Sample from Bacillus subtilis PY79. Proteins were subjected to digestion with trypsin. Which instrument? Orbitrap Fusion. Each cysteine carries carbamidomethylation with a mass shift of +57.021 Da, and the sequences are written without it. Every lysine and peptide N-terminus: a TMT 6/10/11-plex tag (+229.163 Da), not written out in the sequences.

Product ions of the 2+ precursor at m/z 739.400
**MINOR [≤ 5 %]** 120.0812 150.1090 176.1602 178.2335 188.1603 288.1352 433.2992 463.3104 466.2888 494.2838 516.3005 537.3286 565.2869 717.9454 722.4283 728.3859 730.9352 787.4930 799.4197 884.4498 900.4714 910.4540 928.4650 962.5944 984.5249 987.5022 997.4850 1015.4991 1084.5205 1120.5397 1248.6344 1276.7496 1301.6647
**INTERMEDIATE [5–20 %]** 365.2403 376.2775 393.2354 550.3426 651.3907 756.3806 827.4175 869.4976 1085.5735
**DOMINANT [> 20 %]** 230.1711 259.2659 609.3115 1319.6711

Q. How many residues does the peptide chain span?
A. 9 residues in total.

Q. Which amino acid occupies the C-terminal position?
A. Lysine (K).

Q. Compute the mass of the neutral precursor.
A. The expression (m/z − 1.00728) × 2 evaluates to 1476.785 Da.

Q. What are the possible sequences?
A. YTDFATSSK
Certainty: very high, 99%

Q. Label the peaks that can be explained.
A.
y1+	376.2775
y2+	463.3104
y3+	550.3426
y4+	651.3907
y5+	722.4283
y6+	869.4976
y7+	984.5249
y8+	1085.5735
b1+	393.2354
b2+	494.2838
b3+	609.3115
b4+	756.3806
b5+	827.4175
b6+	928.4650
b7+	1015.4991
b6-H2O+	910.4540
b7-H2O+	997.4850
b8-H2O+	1084.5205
a1+	365.2403
a2+	466.2888
a4+	728.3859
a5+	799.4197
a6+	900.4714
a7+	987.5022
F immonium	120.0812
whole tag	230.1711

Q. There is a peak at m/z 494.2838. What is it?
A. At m/z 494.2838 the ion is b2+, which denotes the first 2 residues (YT), charge 1+.

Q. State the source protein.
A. 3D-(3,5/4)-trihydroxycyclohexane-1,2-dione hydrolase (iolD, P42415), residues 307 to 315.

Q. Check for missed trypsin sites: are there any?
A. It has none.